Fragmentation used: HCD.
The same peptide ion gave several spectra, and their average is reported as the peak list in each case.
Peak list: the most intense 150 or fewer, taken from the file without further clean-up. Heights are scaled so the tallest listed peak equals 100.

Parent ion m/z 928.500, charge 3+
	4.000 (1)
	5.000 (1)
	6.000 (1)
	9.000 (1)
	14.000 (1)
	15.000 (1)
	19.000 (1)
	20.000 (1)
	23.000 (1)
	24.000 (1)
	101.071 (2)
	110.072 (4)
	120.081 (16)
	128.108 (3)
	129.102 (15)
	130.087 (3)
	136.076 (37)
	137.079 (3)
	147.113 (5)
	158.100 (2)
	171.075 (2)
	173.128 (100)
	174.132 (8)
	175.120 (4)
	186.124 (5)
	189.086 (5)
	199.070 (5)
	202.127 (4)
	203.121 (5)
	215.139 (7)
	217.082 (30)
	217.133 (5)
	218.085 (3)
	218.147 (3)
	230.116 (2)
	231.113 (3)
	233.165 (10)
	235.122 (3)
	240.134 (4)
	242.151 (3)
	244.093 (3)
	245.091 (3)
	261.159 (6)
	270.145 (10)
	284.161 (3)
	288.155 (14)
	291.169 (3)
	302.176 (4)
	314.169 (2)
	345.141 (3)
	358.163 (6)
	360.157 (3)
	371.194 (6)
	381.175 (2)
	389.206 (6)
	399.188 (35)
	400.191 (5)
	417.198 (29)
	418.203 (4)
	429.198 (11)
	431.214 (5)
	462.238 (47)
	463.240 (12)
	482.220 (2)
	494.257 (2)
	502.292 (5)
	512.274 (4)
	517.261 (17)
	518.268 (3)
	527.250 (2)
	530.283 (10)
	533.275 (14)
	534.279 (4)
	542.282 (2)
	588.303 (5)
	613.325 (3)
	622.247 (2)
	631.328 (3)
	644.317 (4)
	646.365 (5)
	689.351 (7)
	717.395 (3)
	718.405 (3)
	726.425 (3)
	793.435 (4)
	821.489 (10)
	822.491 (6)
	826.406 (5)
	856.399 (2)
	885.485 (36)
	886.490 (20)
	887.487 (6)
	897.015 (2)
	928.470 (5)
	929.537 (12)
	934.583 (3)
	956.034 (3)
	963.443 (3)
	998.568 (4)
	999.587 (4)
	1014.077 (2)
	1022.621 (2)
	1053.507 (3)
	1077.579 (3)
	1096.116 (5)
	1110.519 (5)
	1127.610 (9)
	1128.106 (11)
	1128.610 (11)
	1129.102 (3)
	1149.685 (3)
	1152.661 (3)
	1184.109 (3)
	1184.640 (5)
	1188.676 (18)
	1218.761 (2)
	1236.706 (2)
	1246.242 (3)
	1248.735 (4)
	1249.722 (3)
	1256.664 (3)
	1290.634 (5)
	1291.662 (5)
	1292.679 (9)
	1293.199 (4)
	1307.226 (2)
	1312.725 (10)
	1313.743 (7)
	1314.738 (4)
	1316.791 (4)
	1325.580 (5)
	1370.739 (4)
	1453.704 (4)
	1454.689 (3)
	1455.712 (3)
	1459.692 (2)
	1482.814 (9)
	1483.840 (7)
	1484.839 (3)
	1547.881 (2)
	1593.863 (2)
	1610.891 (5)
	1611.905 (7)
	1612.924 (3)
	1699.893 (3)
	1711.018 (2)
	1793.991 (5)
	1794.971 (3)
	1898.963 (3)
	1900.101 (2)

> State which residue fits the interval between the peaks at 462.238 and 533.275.
The peaks are 71.037 apart, matching alanine (A) with residue mass 71.037.

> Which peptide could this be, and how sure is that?
  SISEITQDSLVQGLGKELPAALAPM[+15.9949]AK, very high, 99%

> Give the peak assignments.
147.113 -> y1, 218.147 -> y2, 462.238 -> y4, 533.275 -> y5, 646.365 -> y6, 717.395 -> y7, 885.485 -> y9, 998.568 -> y10, 1127.610 -> y11, 1312.725 -> y13, 1610.891 -> y16, 288.155 -> b3, 417.198 -> b4, 530.283 -> b5, 631.328 -> b6, 129.102 -> y1-H2O, 130.087 -> y1-NH3, 821.489 -> y9-CH4SO, 934.583 -> y10-CH4SO, 1248.735 -> y13-CH4SO, 1593.863 -> y16-NH3, 270.145 -> b3-H2O, 399.188 -> b4-H2O, 512.274 -> b5-H2O, 613.325 -> b6-H2O, 856.399 -> b8-H2O, 173.128 -> a2, 389.206 -> a4, 502.292 -> a5, 186.124 -> internal GK, 189.086 -> internal SE-CO, 199.070 -> internal SE-H2O, 215.139 -> internal IT, 217.082 -> internal SE, 230.116 -> internal TQ, 240.134 -> internal PAA, 244.093 -> internal QD, 245.091 -> internal PM[+15.9949], 345.141 -> internal TQD, 431.214 -> internal SEIT, 101.071 -> Q immonium, 174.132 -> a2 M+1, 218.085 -> internal SE M+1, 400.191 -> b4-H2O M+1, 418.203 -> b4 M+1, 463.240 -> y4 M+1, 534.279 -> y5 M+1, 718.405 -> y7 M+1, 822.491 -> y9-CH4SO M+1, 886.490 -> y9 M+1, 887.487 -> y9 M+2, 999.587 -> y10 M+1, 1128.610 -> y11 M+1, 1249.722 -> y13-CH4SO M+1, 1313.743 -> y13 M+1, 1314.738 -> y13 M+2, 1611.905 -> y16 M+1, 1612.924 -> y16 M+2